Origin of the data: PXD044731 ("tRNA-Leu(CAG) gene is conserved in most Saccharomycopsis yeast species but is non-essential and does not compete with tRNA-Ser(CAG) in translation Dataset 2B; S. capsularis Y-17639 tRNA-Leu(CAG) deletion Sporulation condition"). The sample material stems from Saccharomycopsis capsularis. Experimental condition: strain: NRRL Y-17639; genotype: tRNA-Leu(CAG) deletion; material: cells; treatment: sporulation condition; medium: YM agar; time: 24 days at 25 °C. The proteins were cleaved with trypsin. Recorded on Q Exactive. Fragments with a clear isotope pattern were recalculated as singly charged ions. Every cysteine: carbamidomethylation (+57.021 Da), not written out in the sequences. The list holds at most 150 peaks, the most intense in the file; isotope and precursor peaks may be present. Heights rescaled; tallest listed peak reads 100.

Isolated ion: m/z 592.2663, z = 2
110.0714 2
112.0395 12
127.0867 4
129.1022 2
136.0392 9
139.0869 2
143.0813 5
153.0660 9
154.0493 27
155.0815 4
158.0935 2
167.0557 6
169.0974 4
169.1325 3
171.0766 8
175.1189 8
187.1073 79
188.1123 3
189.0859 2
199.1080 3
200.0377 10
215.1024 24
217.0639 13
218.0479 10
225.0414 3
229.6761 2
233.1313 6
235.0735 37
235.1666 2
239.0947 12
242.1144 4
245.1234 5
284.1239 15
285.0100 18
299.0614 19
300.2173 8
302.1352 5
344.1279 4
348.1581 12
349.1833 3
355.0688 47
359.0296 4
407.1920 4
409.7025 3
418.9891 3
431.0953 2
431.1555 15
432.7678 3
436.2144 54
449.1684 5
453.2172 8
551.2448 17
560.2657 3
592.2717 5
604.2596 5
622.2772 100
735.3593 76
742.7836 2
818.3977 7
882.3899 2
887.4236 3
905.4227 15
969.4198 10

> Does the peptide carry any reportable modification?
Yes, it carries oxidation on M4.

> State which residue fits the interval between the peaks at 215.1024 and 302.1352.
Subtraction gives 87.0328, which matches the residue mass of serine (S) (87.0320).

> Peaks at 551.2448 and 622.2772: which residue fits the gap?
Spacing 71.0324 -> alanine (A), residue mass 71.0371.

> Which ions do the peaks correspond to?
175.1189 -> y1 +R, 349.1833 -> y3 +SS, 436.2144 -> y4 +S, 551.2448 -> y5 +D, 622.2772 -> y6 +A, 735.3593 -> y7 +I, 882.3899 -> y8 +M[+15.9949], 969.4198 -> y9 +S, 215.1024 -> b2 +DV, 302.1352 -> b3 +S, 449.1684 -> b4 +M[+15.9949], 158.0935 -> y1-NH3, 245.1234 -> y2-NH3, 604.2596 -> y6-H2O, 818.3977 -> y8-CH4SO, 284.1239 -> b3-H2O, 431.1555 -> b4-H2O, 187.1073 -> a2, 560.2657 -> p-CH4SO 2+, 217.0639 -> internal SM[+15.9949]-H2O, 235.0735 -> internal SM[+15.9949], 348.1581 -> internal SM[+15.9949]I, 188.1123 -> a2 13C

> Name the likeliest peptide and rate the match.
DVSM[+15.9949]IADSSSR
Probability correct: 0.99
Other candidates: none in contention